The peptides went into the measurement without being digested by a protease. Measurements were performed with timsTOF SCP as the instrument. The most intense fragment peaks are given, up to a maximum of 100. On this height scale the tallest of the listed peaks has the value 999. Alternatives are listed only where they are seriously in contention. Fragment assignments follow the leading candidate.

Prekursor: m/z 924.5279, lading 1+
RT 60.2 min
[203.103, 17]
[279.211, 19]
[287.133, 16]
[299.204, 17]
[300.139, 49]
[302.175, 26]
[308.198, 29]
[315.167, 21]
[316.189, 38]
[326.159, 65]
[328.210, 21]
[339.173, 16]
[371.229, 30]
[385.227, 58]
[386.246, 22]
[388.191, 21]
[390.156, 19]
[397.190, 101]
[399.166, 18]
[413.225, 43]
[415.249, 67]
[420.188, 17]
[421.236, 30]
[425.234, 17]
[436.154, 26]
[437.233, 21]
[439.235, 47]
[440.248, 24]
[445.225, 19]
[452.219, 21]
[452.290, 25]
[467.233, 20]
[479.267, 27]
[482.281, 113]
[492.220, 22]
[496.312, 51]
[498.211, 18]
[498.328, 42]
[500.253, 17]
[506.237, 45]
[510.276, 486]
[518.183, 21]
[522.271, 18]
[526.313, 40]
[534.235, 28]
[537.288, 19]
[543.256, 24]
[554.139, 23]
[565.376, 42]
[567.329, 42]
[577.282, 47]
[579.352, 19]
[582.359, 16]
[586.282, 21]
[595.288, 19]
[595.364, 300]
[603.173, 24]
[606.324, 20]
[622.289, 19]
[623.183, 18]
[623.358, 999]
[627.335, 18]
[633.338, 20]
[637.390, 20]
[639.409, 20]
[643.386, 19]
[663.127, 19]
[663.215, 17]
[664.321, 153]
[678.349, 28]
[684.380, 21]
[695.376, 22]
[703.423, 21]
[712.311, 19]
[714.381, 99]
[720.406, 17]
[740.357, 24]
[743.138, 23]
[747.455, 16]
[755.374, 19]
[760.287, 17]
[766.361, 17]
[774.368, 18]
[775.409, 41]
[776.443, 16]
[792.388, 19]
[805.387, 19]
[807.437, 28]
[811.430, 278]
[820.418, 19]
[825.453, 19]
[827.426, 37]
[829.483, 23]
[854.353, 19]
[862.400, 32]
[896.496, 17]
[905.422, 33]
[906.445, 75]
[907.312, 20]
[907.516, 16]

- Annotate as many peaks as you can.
    300.139 int(PMA)
  302.175 y3
  308.198 b3
  397.190 int(PPMA)
  413.225 int(PMAL)
  415.249 y4
  421.236 b4-H2O
  439.235 b4
  482.281 a5
  510.276 b5
  595.364 a6
  623.358 b6
  714.381 y7
  720.406 b7
  807.437 b8
  811.430 y8
  907.516 parent-NH3

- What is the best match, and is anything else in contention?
  LPPMALPSV
Confidence: confident

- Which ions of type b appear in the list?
  b3, b4, b5, b6, b7 and b8.

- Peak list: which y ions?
  y3, y4, y7 and y8.

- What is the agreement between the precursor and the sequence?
  Theoretical m/z 924.5223; mass error +6.1 ppm.